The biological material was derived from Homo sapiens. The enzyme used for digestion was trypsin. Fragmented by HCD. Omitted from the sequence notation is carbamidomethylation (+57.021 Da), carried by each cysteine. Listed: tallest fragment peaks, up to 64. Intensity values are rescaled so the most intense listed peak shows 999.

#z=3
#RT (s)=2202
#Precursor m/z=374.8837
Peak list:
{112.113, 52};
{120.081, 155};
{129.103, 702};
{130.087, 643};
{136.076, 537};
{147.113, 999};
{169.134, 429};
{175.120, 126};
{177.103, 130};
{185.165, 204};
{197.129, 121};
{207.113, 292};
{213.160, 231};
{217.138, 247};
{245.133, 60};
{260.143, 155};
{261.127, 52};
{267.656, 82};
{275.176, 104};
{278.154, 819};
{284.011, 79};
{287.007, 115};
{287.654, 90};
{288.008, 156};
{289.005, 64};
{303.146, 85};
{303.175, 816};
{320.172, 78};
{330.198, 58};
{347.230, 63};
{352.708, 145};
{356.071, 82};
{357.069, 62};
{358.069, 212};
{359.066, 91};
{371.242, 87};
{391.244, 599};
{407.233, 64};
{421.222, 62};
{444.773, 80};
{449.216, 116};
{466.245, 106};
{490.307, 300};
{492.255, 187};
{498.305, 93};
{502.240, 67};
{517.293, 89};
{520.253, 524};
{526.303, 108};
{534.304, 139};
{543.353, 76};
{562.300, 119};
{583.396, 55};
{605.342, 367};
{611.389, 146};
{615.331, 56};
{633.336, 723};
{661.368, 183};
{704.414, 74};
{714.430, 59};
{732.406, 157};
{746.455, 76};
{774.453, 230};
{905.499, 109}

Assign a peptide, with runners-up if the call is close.
1. AYRELVLMK (confident)

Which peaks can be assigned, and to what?
| m/z | ion |
|---|---|
| 147.113 | y(1) |
| 278.154 | y(2) |
| 490.307 | y(4) |
| 444.773 | y(7)^2 |
| 526.303 | y(8)^2 |
| 520.253 | b(4) |
| 633.336 | b(5) |
| 732.406 | b(6) |
| 129.103 | y(1)-H2O |
| 130.087 | y(1)-NH3 |
| 260.143 | y(2)-H2O |
| 261.127 | y(2)-NH3 |
| 714.430 | y(6)-H2O |
| 517.293 | y(8)-H2O^2 |
| 502.240 | b(4)-H2O |
| 615.331 | b(5)-H2O |
| 207.113 | a(2) |
| 492.255 | a(4) |
| 605.342 | a(5) |
| 704.414 | a(6) |
| 185.165 | int. LV-CO |
| 213.160 | int. LV |
| 217.138 | int. LM-CO |
| 245.133 | int. LM |
| 320.172 | int. YR |
| 449.216 | int. YRE |
| 498.305 | int. RELV |
| 562.300 | int. YREL |
| 136.076 | imm. Y |

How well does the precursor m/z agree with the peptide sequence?
Calculation gives m/z 374.8828, hence an error of +2.3 ppm.